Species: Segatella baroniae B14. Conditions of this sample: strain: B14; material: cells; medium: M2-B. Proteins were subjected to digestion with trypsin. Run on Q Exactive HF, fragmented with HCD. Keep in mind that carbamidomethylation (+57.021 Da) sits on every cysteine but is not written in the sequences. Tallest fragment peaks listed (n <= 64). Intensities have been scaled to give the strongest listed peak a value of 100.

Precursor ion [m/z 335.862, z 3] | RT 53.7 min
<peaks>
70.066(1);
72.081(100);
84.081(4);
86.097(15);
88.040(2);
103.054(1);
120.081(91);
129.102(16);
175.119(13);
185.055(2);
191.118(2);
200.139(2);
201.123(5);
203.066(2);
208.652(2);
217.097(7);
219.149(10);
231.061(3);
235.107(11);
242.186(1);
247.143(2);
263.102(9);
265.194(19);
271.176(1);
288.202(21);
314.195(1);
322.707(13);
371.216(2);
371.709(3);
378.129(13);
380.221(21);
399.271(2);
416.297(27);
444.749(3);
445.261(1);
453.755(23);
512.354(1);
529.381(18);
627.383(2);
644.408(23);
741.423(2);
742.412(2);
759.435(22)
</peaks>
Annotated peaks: y1 +R (175.12), y2 +L (288.20), y3 +K (416.30), y3++ (208.65), y4 +L (529.38), y4++ (265.19), y5 +D (644.41), y5++ (322.71), y6 +D (759.44), y6++ (380.22), y7++ +F (453.76), b2 +VF (247.14), y2-NH3 (271.18), y3-NH3 (399.27), y3-NH3++ (200.14), y4-NH3 (512.35), y5-NH3 (627.38), y5-NH3++ (314.20), y6-H2O (741.42), y6-NH3 (742.41), y6-H2O++ (371.22), y6-NH3++ (371.71), y7-H2O++ (444.75), a2 (219.15), internal DD-CO (203.07), internal DD (231.06), internal FD-CO (235.11), internal LK (242.19), internal FD (263.10), internal FDD (378.13), V immonium (72.08), K-NH3 immonium (84.08), L/I immonium (86.10), D immonium (88.04), F immonium (120.08)
ID: VFDDLKLR - very strong
Calculated mass: 1004.5655 Da | Share of listed intensity explained: 93% | Organism: Segatella baroniae